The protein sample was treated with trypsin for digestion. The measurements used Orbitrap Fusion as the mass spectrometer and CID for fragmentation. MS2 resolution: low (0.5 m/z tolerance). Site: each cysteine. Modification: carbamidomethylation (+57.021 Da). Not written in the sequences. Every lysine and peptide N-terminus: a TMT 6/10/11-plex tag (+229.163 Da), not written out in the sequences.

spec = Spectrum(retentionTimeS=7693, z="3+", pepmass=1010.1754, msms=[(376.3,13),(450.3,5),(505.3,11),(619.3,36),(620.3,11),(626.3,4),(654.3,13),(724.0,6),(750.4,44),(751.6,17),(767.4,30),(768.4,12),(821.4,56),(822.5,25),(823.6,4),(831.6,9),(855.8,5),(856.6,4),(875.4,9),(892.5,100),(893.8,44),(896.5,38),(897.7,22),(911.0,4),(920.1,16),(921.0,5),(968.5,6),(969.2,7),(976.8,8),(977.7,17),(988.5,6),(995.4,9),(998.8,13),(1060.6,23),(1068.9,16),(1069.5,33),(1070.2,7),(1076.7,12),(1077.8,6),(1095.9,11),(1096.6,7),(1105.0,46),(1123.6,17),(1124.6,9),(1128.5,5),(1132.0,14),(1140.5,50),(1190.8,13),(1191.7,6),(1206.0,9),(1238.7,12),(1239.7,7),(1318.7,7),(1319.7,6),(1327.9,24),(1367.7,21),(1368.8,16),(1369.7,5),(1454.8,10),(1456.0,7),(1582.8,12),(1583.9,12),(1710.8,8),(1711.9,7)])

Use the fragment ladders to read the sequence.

Neutral mass 3027.504 Da (precursor m/z 1010.1754, 3+).

y series, C-terminal residue first, counted from water plus a proton (19.018):
y1 376.3: +357.3 = K(+229.16)
y2 505.3: +129.0 = E
y3 619.3: +114.0 = N
y4 750.4: +131.1 = M
y5 821.4: +71.0 = A
y6 892.5: +71.1 = A
y8 1076.7: +184.2 = a gap consistent with A + L/I, or P + S
y9 1190.8: +114.1 = N
y10 1318.7: +127.9 = Q
From the end of the y ladder to the whole peptide (MH+): 1709.8 = a gap that this step does not resolve

Stepping through the b ions from the N-terminus, beginning from a proton (1.007):
b2 450.3: +449.3 = a gap consistent with G + Y, after taking off the terminal +229.16
b4 654.3: +204.0 = a gap consistent with F + G, or G + M(+15.99)
b5 767.4: +113.1 = L/I
b6 896.5: +129.1 = E
b8 1123.6: +227.1 = a gap consistent with A + R, or L/I + N, or Q + V
b9 1238.7: +115.1 = D
b10 1367.7: +129.0 = E
b11 1454.8: +87.1 = S
b12 1582.8: +128.0 = Q
b13 1710.8: +128.0 = Q

The steps fix [449.3][204.0]LE[227.1]DESQQQN[184.2]AAMNEK, where a mass stands for residues that they leave open. Read L as L or I.

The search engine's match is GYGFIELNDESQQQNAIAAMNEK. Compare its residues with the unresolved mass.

449.3: [+229.1629]-GY, 449.248 by calculation
204.0: GF, 204.090 by calculation
227.1: LN, 227.127 by calculation
184.2: AI, 184.121 by calculation
Calculated mass 3027.501 Da; observed 3027.504 Da.

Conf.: near certain
Ions assigned:
- 376.3: y1
- 450.3: b2
- 505.3: y2
- 619.3: y3
- 620.3: y3 M+1
- 626.3: a4
- 654.3: b4
- 724.0: y11(2+)
- 750.4: y4
- 767.4: b5
- 768.4: b5 M+1
- 821.4: y5
- 822.5: y5 M+1
- 831.6: y13(2+)
- 855.8: b13(2+)
- 875.4: y6-NH3
- 892.5: y6
- 896.5: b6
- 911.0: b14-H2O(2+)
- 920.1: b14(2+)
- 988.5: y7-NH3
- 1068.9: b17(2+)
- 1076.7: y8
- 1077.8: y8 M+1
- 1105.0: b18(2+)
- 1123.6: b8
- 1124.6: b8 M+1
- 1132.0: y18(2+)
- 1140.5: b19(2+)
- 1190.8: y9
- 1191.7: y9 M+1
- 1206.0: b20(2+)
- 1238.7: b9
- 1239.7: b9 M+1
- 1318.7: y10
- 1319.7: y10 M+1
- 1367.7: b10
- 1368.8: b10 M+1
- 1454.8: b11
- 1456.0: b11 M+1
- 1582.8: b12
- 1583.9: b12 M+1
- 1710.8: b13
- 1711.9: b13 M+1